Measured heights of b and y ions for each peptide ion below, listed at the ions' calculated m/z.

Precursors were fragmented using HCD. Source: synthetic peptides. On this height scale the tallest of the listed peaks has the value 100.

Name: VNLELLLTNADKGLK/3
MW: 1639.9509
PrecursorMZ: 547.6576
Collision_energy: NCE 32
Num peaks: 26
147.113 31 y1
159.113 2 y3^2
214.119 100 b2
260.197 7 y2
317.218 17 y3
327.203 14 b3
373.214 5 y7^2
423.738 15 y8^2
445.313 23 y4
456.245 6 b4
480.280 30 y9^2
536.822 37 y10^2
560.340 12 y5
593.364 59 y11^2
631.377 20 y6
657.885 41 y12^2
662.877 5 b12^2
682.413 6 b6
714.427 54 y13^2
745.420 49 y7
771.448 36 y14^2
846.468 83 y8
959.552 67 y9
1072.636 26 y10
1185.720 11 y11
1314.763 5 y12

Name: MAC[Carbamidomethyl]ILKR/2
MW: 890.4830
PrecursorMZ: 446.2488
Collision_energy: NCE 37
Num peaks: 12
175.119 68 y1
203.085 20 b2
265.195 2 y4^2
303.214 21 y2
345.210 27 y5^2
363.116 20 b3
380.729 16 y6^2
416.298 63 y3
476.200 1 b4
529.382 64 y4
689.413 100 y5
760.450 79 y6

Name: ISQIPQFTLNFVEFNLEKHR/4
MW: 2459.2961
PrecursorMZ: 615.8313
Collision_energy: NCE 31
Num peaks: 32
175.119 14 y1
201.123 17 b2
228.138 11 y5^3
312.178 23 y2
329.182 59 b3
398.725 3 y6^2
440.273 14 y3
442.266 46 b4
472.259 16 y7^2
536.780 35 y8^2
539.319 6 b5
569.315 16 y4
586.315 61 y9^2
641.336 1 y15^3
659.849 44 y10^2
667.377 21 b6
673.686 47 y16^3
682.399 8 y5
711.381 3 y17^3
716.870 100 y11^2
773.412 45 y12^2
796.442 15 y6
814.446 10 b7
823.936 35 y13^2
897.470 45 y14^2
915.493 6 b8
943.511 14 y7
961.500 6 y15^2
1010.026 17 y16^2
1072.553 21 y8
1171.622 9 y9
1318.690 3 y10

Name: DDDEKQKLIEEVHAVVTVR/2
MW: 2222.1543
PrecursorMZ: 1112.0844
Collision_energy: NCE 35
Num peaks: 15
175.119 76 y1
231.061 51 b2
274.187 12 y2
346.088 100 b3
375.235 30 y3
474.303 32 y4
475.131 34 b4
573.372 21 y5
603.226 12 b5
644.409 27 y6
731.284 32 b6
781.468 40 y7
880.536 37 y8
972.463 7 b8
1009.579 30 y9

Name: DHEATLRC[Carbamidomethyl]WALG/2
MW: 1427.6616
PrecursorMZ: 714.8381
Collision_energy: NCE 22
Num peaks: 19
189.123 5 y2
253.093 16 b2
260.160 3 y3
382.136 9 b3
446.240 3 y4
453.173 8 b4
585.261 17 b9^2
620.780 100 b10^2
657.325 11 y11^2
677.322 98 b11^2
762.372 6 y6
823.406 3 b7
875.456 4 y7
976.503 7 y8
983.436 4 b8
1047.540 14 y9
1169.516 5 b9
1176.583 17 y10
1240.553 8 b10

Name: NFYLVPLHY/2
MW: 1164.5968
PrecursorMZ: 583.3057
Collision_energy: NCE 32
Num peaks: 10
182.081 5 y1
262.119 31 b2
319.140 77 y2
425.182 42 b3
432.224 7 y3
529.277 100 y4
538.266 3 b4
628.345 32 y5
741.429 17 y6
904.493 26 y7

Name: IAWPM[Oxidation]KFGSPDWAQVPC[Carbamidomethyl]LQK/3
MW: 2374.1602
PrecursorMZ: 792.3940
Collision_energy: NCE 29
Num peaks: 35
147.113 6 y1
185.128 11 b2
275.171 5 y2
323.173 4 y5^2
388.255 5 y3
468.261 1 b4
472.255 3 y8^2
548.286 5 y4
565.295 2 y9^2
615.296 1 b5
623.800 1 b11^2
645.339 100 y5
671.335 4 y11^2
716.840 2 b12^2
743.391 1 b6
744.407 22 y6
752.358 4 b13^2
816.387 1 b14^2
816.896 3 y14^2
865.922 1 b15^2
872.466 17 y7
880.943 2 y15^2
890.459 2 b7
943.503 16 y8
994.463 5 b17^2
1002.987 17 y17^2
1034.513 6 b9
1096.027 1 y18^2
1129.582 6 y9
1131.566 2 b10
1244.609 2 y10
1246.593 5 b11
1341.662 4 y11
1485.715 1 y13
1632.784 1 y14

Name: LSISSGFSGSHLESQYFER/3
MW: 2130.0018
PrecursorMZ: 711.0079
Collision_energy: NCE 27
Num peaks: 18
175.119 1 y1
201.123 16 b2
401.239 1 b4
604.788 2 y9^2
648.304 1 y10^2
676.815 4 y11^2
720.331 9 y12^2
793.865 9 y13^2
822.376 27 y14^2
829.384 5 y6
865.892 48 y15^2
909.408 100 y16^2
958.427 7 y7
965.950 31 y17^2
1009.466 32 y18^2
1071.510 5 y8
1208.569 2 y9
1352.623 2 y11

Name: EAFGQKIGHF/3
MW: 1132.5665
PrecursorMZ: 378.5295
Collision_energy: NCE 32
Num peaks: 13
166.086 48 y1
201.087 4 b2
237.129 2 y4^2
301.176 13 y5^2
303.145 65 y2
360.167 100 y3
365.206 5 y6^2
393.716 77 y7^2
467.251 27 y8^2
473.251 84 y4
601.346 97 y5
729.404 4 y6
786.426 38 y7

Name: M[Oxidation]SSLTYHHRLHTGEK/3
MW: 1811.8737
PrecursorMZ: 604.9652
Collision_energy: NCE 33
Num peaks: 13
147.113 64 y1
167.092 16 y3^2
235.075 28 b2
434.225 19 y4
489.267 28 y8^2
557.797 22 y9^2
639.329 29 y10^2
689.852 80 y11^2
699.302 55 b6
746.394 44 y12^2
789.910 100 y13^2
833.426 67 y14^2
977.528 16 y8

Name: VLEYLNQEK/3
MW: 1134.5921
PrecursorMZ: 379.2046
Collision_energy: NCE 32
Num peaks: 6
147.113 100 y1
213.160 20 b2
276.155 44 y2
462.227 11 y7^2
518.769 11 y8^2
923.447 13 y7